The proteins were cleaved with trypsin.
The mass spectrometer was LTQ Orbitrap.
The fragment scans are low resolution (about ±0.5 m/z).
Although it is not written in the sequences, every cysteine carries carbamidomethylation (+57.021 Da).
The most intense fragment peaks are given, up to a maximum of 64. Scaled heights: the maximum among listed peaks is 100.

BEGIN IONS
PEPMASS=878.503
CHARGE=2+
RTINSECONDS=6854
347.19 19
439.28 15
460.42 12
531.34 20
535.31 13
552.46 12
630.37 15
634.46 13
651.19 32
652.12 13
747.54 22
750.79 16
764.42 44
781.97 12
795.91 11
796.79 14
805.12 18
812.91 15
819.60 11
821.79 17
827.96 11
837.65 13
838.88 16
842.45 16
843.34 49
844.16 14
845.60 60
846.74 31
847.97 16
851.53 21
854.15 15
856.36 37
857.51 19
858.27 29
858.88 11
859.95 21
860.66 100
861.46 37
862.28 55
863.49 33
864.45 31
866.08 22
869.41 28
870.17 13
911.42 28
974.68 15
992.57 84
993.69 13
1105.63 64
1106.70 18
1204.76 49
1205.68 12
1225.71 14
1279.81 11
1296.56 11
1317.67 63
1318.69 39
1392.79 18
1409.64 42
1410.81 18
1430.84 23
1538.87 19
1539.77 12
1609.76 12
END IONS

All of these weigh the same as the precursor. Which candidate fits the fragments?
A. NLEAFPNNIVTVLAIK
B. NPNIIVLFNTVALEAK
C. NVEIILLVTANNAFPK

Candidate B. The counts of b and y ions that match are 3 for A, 21 for B and 5 for C.

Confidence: 99%
What each peak is: y3 347.19, y4 460.42, y5 531.34, y6 630.37, y8 845.60, y9 992.57, y10 1105.63, y11 1204.76, y12 1317.67, y13 1430.84, y15²⁺ 821.79, b4 439.28, b5 552.46, b6 651.19, b7 764.42, b8 911.42, b11 1225.71, b12 1296.56, b13 1409.64, b14 1538.87, b15 1609.76, b5-NH3 535.31, b6-NH3 634.46, b7-NH3 747.54, b12-NH3 1279.81, b13-NH3 1392.79, prec-H2O²⁺ 869.41, b6 13C 652.12, y8 13C 846.74, y9 13C 993.69, y10 13C 1106.70, y11 13C 1205.68, y12 13C 1318.69, b13 13C 1410.81, b14 13C 1539.77